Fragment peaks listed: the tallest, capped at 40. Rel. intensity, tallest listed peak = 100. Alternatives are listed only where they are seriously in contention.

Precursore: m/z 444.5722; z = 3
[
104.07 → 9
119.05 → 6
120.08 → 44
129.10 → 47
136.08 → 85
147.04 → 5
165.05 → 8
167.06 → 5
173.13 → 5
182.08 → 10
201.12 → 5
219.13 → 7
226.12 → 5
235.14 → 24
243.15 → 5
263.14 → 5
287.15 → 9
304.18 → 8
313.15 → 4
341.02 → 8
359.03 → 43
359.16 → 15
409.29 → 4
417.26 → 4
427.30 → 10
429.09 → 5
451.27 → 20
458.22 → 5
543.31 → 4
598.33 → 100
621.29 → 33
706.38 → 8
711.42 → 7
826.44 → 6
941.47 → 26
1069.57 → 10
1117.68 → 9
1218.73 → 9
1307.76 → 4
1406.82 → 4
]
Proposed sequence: YVKDDIFRIY
Confidence in the match: 99%
Modified residues: none; Theoretical neutral mass: 1330.6921 Da; Bonds covered: 7 of 9; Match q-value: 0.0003; Taxon: Homo sapiens; Observed mass: 1330.695 Da
Fragment annotation:
[
104.07 → 9 <n/a>
119.05 → 6 <n/a>
120.08 → 44 <immonium F>
129.10 → 47 <n/a>
136.08 → 85 <immonium Y>
147.04 → 5 <n/a>
165.05 → 8 <n/a>
167.06 → 5 <n/a>
173.13 → 5 <n/a>
182.08 → 10 <y1>
201.12 → 5 <n/a>
219.13 → 7 <n/a>
226.12 → 5 <n/a>
235.14 → 24 <a2>
243.15 → 5 <n/a>
263.14 → 5 <b2>
287.15 → 9 <n/a>
304.18 → 8 <int FR>
313.15 → 4 <n/a>
341.02 → 8 <n/a>
359.03 → 43 <n/a>
359.16 → 15 <int KDD>
409.29 → 4 <n/a>
417.26 → 4 <int IFR>
427.30 → 10 <n/a>
429.09 → 5 <n/a>
451.27 → 20 <y3>
458.22 → 5 <int VKDD>
543.31 → 4 <n/a>
598.33 → 100 <y4>
621.29 → 33 <b5>
706.38 → 8 <n/a>
711.42 → 7 <y5>
826.44 → 6 <y6>
941.47 → 26 <y7>
1069.57 → 10 <y8>
1117.68 → 9 <n/a>
1218.73 → 9 <n/a>
1307.76 → 4 <n/a>
1406.82 → 4 <n/a>
]

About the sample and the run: Organisms in this study: Homo sapiens and Human immunodeficiency virus 1. The sample: strain: CD4.221-C*12:02; material: B lymphoblastoid cells; treatment: HIV-1 NL4-3 PolV472A infection; genotype: virus Pol V472A mutant; time: 3 days post infection; extract: HLA class I peptides (W6/32 immunoprecipitation); fraction: even fraction pool. No protease was used to prepare these peptides. Note that the instrument was Q Exactive HF.